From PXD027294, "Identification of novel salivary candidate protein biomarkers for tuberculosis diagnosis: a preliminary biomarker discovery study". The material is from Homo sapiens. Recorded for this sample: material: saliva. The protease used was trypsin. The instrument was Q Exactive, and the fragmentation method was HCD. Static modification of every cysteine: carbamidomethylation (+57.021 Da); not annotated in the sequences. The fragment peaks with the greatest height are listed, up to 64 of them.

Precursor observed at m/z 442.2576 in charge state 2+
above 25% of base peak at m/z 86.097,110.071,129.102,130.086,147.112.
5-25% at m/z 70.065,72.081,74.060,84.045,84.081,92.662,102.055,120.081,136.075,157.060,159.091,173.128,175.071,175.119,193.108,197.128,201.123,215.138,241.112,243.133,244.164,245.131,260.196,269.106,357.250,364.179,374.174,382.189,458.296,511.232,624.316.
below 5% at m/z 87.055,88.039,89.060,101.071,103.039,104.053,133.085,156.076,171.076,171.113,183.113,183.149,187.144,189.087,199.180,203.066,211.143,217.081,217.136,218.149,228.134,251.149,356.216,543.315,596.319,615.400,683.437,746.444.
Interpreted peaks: 147.112 (y1) | 260.196 (y2) | 245.131 (b2) | 382.189 (b3) | 511.232 (b4) | 624.316 (b5) | 129.102 (y1-H2O) | 130.086 (y1-NH3) | 364.179 (b3-H2O) | 217.136 (a2) | 596.319 (a5) | 215.138 (int EL-CO) | 243.133 (int EL) | 251.149 (int LH) | 356.216 (int ELI) | 84.045 (immonium E-H2O) | 84.081 (immonium K-NH3) | 86.097 (immonium L/I) | 102.055 (immonium E) | 104.053 (immonium M) | 110.071 (immonium H)
First choice: MLHELIK, 0.90
Precursor mass error: +1.1 ppm; Matched intensity: 57%; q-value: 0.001; Neutral mass: 882.501 Da; Residues the ladder does not order: M1-L2